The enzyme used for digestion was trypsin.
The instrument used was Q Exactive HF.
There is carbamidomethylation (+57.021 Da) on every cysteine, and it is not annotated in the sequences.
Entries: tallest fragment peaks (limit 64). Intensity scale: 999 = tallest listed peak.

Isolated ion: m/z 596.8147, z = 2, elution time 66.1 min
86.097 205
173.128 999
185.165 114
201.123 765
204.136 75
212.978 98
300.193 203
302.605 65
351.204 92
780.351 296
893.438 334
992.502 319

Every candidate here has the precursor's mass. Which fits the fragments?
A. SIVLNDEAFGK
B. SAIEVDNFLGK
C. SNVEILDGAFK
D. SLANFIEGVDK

A
Compare the matched b and y ions: 7 for A, 1 for B, 0 for C and 2 for D.

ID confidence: 0.99
What each peak is:
204.136 y2
351.204 y3
780.351 y7
893.438 y8
992.502 y9
201.123 b2
300.193 b3
173.128 a2
86.097 immonium L/I